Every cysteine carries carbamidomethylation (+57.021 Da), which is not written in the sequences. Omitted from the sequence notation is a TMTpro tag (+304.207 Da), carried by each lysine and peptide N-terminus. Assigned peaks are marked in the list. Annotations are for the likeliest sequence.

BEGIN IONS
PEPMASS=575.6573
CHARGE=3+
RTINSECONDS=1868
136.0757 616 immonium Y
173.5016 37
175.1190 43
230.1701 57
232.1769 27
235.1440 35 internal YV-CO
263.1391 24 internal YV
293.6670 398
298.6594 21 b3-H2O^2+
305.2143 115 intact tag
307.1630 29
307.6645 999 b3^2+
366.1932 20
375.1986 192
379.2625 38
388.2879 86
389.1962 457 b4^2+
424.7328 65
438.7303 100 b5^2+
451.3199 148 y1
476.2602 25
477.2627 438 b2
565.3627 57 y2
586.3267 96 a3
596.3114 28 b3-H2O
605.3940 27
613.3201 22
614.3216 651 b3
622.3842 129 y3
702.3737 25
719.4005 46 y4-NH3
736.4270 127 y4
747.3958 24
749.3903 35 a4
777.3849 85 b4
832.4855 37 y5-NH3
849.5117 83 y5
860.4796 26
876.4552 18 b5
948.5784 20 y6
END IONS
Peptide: GDHYVLNGNK
Confidence: 99%
Close rivals: -
Molecular formula: C64[13C]14H123N17[15N]4O22
Error: -0.1 ppm
Matched intensity: 79%
Source protein: Isovaleryl-CoA dehydrogenase, mitochondrial (Ivd, P12007)
Residues: 185-194
Protein's organism: Rattus norvegicus
Measured neutral mass: 1723.950 Da
Order not shown by the fragments: G1-D2

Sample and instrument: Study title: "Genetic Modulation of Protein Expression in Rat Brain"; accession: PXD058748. Derived from Rattus norvegicus. Sample details: material: whole brain. Digestion enzyme: trypsin. The mass spectrometer used was Orbitrap Fusion, with HCD as the fragmentation method.